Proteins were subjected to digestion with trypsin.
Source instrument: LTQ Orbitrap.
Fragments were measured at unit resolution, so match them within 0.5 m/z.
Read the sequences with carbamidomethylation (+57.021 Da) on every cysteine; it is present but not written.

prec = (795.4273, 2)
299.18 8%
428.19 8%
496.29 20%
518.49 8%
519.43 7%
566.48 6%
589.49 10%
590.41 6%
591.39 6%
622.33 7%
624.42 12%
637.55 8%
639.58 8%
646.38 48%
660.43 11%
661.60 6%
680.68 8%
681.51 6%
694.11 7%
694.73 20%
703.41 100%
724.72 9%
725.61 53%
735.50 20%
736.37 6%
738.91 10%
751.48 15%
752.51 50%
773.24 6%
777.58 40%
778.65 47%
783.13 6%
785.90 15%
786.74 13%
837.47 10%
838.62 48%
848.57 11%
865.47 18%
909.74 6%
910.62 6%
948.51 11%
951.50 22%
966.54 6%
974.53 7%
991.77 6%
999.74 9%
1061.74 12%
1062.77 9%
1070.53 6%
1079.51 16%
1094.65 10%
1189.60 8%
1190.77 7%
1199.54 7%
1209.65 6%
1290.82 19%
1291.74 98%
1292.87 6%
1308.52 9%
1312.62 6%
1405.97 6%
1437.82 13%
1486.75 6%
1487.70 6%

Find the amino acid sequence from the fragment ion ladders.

The 2+ precursor ion, m/z 795.4273, has neutral mass 1588.840 Da.

From the C-terminus, the y series, with water plus one proton (19.018) as its origin:
y 496.29: +477.27 = a gap of unknown composition
y 624.42: +128.13 = K/Q
y 725.61: +101.19 = T
y 838.62: +113.01 = L/I
y 951.50: +112.88 = L/I
y 1079.51: +128.01 = K/Q
y 1291.74: +212.23 = a gap (could be D + P, or L/I + V, in either order)
y 1405.97: +114.23 = N
Whole peptide (MH+) minus the last y ion: 183.88 = a gap (could be A + L/I, or P + S, in either order)

b ladder as read from the N-terminus, with a proton (1.007) as the base:
b 299.18: +298.17 = a gap of unknown composition
b 639.58: +340.40 = a gap of unknown composition
b 752.51: +112.93 = L/I
b 865.47: +112.96 = L/I
b 966.54: +101.07 = T
b 1094.65: +128.11 = K/Q
b 1209.65: +115.00 = D
b 1308.52: +98.87 = V
b 1437.82: +129.30 = E
MH+ - H2O - last b ion: 134.02 = a gap of unknown composition

Together the steps give [183.88 Da]N[212.23 Da](K/Q)LLT(K/Q)DVE[134.02 Da], with each open stretch written as its mass. L = Leu or Ile.

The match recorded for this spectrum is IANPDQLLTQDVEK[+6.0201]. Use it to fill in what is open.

183.88: IA, 184.121 by calculation
212.23: PD, 212.080 by calculation
134.02: K[+6.0201], 134.115 by calculation
The peptide's calculated mass is 1588.840 Da.

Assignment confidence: secure, 99%
Peak assignments:
mz,ion
299.18,b3
496.29,y4
622.33,b6-NH3
624.42,y5
637.55,y11-H2O^2+
639.58,b6
646.38,y11^2+
703.41,y12^2+
725.61,y6
735.50,b7-NH3
736.37,b7-NH3 isotope
738.91,y13^2+
752.51,b7
837.47,a8
838.62,y7
848.57,b8-NH3
865.47,b8
948.51,b9-H2O
951.50,y8
966.54,b9
1061.74,y9-H2O
1062.77,y9-H2O isotope
1079.51,y9
1094.65,b10
1209.65,b11
1290.82,b12-H2O
1291.74,y11
1292.87,y11 isotope
1308.52,b12
1405.97,y12
1437.82,b13